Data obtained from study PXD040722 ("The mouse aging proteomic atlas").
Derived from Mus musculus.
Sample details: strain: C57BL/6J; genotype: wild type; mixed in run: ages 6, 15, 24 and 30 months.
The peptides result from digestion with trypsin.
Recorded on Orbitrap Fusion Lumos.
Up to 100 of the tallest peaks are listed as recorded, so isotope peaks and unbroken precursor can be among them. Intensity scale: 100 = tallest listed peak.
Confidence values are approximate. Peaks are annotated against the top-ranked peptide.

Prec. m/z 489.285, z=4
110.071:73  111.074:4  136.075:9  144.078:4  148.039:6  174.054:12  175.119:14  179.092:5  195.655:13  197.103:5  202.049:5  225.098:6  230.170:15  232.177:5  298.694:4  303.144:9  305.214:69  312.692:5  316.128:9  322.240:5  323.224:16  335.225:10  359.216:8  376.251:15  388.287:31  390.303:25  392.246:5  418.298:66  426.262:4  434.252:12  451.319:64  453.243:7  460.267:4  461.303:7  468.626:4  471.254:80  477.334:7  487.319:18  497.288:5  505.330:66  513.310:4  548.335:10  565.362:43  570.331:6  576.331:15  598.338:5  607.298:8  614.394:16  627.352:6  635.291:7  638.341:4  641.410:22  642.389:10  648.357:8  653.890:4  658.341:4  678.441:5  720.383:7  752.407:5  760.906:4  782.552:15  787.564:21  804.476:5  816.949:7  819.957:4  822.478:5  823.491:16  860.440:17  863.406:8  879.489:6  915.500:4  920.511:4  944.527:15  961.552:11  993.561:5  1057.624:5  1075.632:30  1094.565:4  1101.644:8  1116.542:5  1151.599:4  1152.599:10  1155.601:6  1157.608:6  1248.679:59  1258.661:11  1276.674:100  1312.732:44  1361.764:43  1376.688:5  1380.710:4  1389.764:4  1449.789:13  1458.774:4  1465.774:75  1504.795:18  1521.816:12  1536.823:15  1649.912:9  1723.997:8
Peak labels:
  451.319 y1
  565.362 y2
  678.441 y3
  993.561 y5
  497.288 y5(2+)
  1312.732 y7
  1449.789 y8
  1536.823 y9
  418.298 b1
  505.330 b2
  642.389 b3
  961.552 b5
  1276.674 b7
  1389.764 b8
  752.407 b9(2+)
  548.335 y2-17
  879.489 y4-17
  648.357 y7-17(2+)
  487.319 b2-18
  312.692 b3-18(2+)
  944.527 b5-17
  1258.661 b7-18
  390.303 a1
  477.334 a2
  614.394 a3
  1248.679 a7
  1361.764 a8
  197.103 internal SH-28
  225.098 internal SH
  316.128 internal PW(+31.99)
  635.291 internal YRPW(+31.99)
  110.071 imm. H
  136.075 imm. Y
  305.214 intact tag
  111.074 imm. H isotope
Peptide: (+304.21)-ISHYRPW(+31.99)INK(+304.21)
Confidence in the match: 0.90
Other possibilities: none close
Modifications: a TMTpro tag on the N-terminus, dioxidation on W7 and a TMTpro tag on K10
Molecular formula: C78[13C]14H142N20[15N]4O22
Calculated mass: 1953.1082 Da
Share of listed intensity explained: 55%
From protein: Chymase (Cma1, P21844)
Residues: 233-242
Measured neutral mass: 1953.111 Da
Order taken from the database: Y4-R5, P6-W7